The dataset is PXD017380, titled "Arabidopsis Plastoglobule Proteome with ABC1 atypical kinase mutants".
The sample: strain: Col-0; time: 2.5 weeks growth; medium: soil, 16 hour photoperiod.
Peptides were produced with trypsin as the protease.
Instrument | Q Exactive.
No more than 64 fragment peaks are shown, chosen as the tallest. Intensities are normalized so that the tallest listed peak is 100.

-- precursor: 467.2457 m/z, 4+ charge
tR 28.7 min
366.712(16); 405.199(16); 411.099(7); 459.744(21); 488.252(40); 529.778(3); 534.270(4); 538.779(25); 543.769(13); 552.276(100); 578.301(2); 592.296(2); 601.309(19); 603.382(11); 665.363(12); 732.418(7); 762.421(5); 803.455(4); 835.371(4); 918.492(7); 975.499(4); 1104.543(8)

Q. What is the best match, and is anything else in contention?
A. IRPVHEADGEPLFETR
P(correct): 0.99
Competing matches: none found

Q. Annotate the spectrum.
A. y(4) (552.28) | b(9)++ (488.25) | b(8)++ (459.74) | b(11)++ (601.31) | b(6)++ (366.71) | b(10)-H2O++ (543.77) | y(5) (665.36) | b(5) (603.38) | b(10) (1104.54) | b(6) (732.42) | b(8) (918.49) | y(6) (762.42) | b(7) (803.46) | b(9) (975.50) | y(4)-H2O (534.27) | b(11)-H2O++ (592.30)

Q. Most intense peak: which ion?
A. The ion observed at m/z 552.276 is y(4). It represents the last 4 residues (FETR), charge 1+.

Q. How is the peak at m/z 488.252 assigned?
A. The ion at m/z 488.252 is b(9)++, corresponding to the first 9 residues (IRPVHEADG), charge 2+.

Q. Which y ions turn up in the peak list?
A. y4, y5 and y6.

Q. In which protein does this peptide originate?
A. Cellulose synthase-like protein E1 (CSLE1, Q8VZK9), residues 8 to 23; it is shared, with other genes numbering 2.